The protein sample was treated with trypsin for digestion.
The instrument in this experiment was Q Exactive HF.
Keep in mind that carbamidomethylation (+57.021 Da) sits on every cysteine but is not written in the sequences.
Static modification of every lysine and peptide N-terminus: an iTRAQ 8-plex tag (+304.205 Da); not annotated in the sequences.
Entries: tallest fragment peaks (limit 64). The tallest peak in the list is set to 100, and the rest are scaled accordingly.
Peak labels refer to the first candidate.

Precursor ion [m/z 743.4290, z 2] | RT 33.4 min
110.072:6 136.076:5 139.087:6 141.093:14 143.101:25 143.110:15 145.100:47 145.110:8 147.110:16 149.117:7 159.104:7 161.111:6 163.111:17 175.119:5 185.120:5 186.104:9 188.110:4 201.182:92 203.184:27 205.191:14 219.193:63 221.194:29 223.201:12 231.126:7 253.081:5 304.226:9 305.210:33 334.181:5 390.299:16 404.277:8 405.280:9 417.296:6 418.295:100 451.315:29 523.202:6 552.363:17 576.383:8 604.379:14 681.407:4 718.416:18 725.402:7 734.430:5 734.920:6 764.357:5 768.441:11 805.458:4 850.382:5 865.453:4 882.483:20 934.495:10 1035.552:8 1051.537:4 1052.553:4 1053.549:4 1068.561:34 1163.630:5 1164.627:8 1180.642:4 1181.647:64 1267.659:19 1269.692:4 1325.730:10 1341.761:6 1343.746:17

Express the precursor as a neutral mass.
Neutral mass = 2 × (m/z − 1.00728) = 1484.843 Da.

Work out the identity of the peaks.
- y1 +K, 451.315
- y2 +T, 552.363
- y3 +E, 681.407
- y4 +S, 768.441
- y5 +N, 882.483
- y6 +W, 1068.561
- b1 +L, 418.295
- b2 +W, 604.379
- b3 +N, 718.416
- b4 +S, 805.458
- b5 +E, 934.495
- b6 +T, 1035.552
- y5-17, 865.453
- y6-17, 1051.537
- a1, 390.299
- a2, 576.383
- precursor-18^2, 734.430
- precursor-17^2, 734.920
- whole tag, 305.210

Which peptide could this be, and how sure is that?
LWNSETK (firm, 99%)